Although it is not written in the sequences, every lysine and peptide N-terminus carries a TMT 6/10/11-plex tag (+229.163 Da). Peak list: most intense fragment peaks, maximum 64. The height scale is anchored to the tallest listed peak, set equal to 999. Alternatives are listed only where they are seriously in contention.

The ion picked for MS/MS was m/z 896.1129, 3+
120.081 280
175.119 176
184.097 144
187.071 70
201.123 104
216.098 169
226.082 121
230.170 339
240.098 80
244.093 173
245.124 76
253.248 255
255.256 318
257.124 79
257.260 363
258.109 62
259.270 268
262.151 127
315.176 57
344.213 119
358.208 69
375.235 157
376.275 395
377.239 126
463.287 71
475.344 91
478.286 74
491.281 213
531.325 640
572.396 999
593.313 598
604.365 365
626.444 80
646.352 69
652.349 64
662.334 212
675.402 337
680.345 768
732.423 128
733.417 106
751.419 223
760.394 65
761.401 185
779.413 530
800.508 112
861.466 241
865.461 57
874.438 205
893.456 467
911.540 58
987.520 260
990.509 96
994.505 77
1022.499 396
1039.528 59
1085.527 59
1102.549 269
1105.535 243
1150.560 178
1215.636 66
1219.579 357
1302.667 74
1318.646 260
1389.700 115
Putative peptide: FTDSVNEQFSSLDLNNDGVLSR (prob. 99%)
Modified residues: only the fixed ones
Molecular formula: C112[13C]4H181N30[15N]O42
Precursor mass error: +3.1 ppm
Intensity explained: 57%
Cleavages seen: 20 of 21
Interpreted peaks: 120.081: immonium F, 175.119: y1, 201.123: int SL, 216.098: int NE-CO, 226.082: int NE-H2O, 230.170: tag ion, 240.098: int EQ-H2O, 244.093: int NE, 245.124: y2-NH3, 258.109: int EQ, 262.151: y2, 358.208: y3-NH3, 375.235: y3, 377.239: b1, 478.286: b2, 531.325: y5, 593.313: b3, 646.352: y6, 652.349: a4, 662.334: b4-H2O, 680.345: b4, 751.419: a5, 760.394: y7, 761.401: b5-H2O, 779.413: b5, 865.461: a6, 874.438: y8, 893.456: b6, 987.520: y9, 994.505: a7, 1022.499: b7, 1085.527: y10-NH3, 1102.549: y10, 1150.560: b8, 1215.636: y11, 1302.667: y12, 1389.700: y13

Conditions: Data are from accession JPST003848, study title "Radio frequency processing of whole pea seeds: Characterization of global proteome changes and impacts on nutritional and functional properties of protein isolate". organism=Lathyrus oleraceus subsp. oleraceus. Sample conditions: material: seed protein isolate. Digestion protease: trypsin. Instrument = Q Exactive.